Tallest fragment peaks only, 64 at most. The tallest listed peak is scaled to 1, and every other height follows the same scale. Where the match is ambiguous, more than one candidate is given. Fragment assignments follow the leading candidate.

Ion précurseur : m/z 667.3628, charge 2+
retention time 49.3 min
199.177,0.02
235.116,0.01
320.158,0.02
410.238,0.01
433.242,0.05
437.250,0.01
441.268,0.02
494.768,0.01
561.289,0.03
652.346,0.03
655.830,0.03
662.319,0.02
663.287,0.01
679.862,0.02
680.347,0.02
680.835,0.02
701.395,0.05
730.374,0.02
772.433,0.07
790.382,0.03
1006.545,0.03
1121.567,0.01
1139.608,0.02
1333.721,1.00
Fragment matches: 494.768: y10-H2O++ | 561.289: y11++ | 701.395: y7 | 772.433: y8 | 1006.545: y10 | 1121.567: y11 | 1333.721: parent
Putative peptide: IVDPHAGEIAVGR
Assignment confidence: probable
Modifications: none
Chemical formula: C58H96N18O18
Theoretical neutral mass: 1332.7150 Da
Mass error: -3.0 ppm
Backbone bonds with an ion: 4 of 12
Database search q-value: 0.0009
Organism: Cuniculiplasma divulgatum
Termini: one end was not made by the enzyme
Residues whose order the peaks leave open: I1-V2, P4-H5, G7-R13

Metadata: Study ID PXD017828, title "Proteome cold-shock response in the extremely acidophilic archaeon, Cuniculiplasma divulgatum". The sample was prepared from Cuniculiplasma divulgatum. Sample details: strain: S5 (JCM 30642T); material: cells; medium: modified DSMZ medium 88. Cleavage enzyme: trypsin.